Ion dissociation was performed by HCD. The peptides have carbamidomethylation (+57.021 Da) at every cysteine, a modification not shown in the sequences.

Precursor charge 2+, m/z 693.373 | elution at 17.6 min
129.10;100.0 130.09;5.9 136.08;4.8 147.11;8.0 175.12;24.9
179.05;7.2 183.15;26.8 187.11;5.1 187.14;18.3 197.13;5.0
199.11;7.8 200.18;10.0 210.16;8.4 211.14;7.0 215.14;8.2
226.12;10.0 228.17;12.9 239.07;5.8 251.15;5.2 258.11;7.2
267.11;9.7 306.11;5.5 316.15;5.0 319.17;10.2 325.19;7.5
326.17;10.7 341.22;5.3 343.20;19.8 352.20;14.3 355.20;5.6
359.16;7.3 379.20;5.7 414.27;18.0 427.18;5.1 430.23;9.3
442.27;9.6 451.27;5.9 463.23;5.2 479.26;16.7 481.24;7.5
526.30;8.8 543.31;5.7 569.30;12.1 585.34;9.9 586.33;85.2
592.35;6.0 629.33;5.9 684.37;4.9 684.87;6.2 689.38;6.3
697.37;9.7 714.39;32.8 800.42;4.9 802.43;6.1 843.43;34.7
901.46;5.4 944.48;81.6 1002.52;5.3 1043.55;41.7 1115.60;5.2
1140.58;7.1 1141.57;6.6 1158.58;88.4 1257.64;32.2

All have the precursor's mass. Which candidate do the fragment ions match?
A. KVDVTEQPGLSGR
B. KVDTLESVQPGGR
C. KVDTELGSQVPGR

It is A, KVDVTEQPGLSGR. How many b and y ions does each candidate match? 15 for A, 7 for B and 7 for C.

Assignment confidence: confident
Peak annotations: 175.12 y1+ | 319.17 y3+ | 586.33 y6+ | 714.39 y7+ | 843.43 y8+ | 944.48 y9+ | 1043.55 y10+ | 1158.58 y11+ | 1257.64 y12+ | 629.33 y12++ | 228.17 b2+ | 343.20 b3+ | 442.27 b4+ | 543.31 b5+ | 800.42 b7+ | 569.30 y6-NH3+ | 697.37 y7-NH3+ | 210.16 b2-H2O+ | 211.14 b2-NH3+ | 325.19 b3-H2O+ | 326.17 b3-NH3+ | 200.18 a2+ | 414.27 a4+ | 684.37 p-H2O++ | 226.12 internal QP | 258.11 internal EQ | 316.15 internal DVT | 355.20 internal PGLS | 359.16 internal TEQ | 684.87 p-H2O++ isotope